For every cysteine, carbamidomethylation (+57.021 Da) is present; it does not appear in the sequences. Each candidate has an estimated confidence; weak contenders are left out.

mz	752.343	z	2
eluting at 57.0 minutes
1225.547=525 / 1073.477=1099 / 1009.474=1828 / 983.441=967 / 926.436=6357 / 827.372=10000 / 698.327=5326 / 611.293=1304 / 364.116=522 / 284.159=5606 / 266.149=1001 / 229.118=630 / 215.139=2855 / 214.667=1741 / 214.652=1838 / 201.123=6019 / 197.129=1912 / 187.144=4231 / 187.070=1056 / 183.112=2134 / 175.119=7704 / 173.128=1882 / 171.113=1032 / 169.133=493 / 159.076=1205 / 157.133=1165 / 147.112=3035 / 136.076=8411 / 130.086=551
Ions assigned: {"y1": 175.12, "a2": 187.14, "b2-H2O": 197.13, "internal VE-CO": 201.12, "b2": 215.14, "internal VE": 229.12, "b3-H2O": 284.16, "internal SEM[Oxidation]": 364.12, "y5": 611.29, "y6": 698.33, "y7": 827.37, "y8": 926.44, "y9-CH4SO": 1009.47, "y9": 1073.48, "y11-CH4SO": 1225.55}
Rank 1: LTSEM[Oxidation]VESGMFTR [99%]
Modifications: oxidation on M5 | Elemental formula: C62H102N16O23S2 | Intensity explained: 68% | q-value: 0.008 | Neutral mass: 1502.671 Da

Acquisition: Proteins were proteolysed with trypsin. The measurements were made on Q Exactive.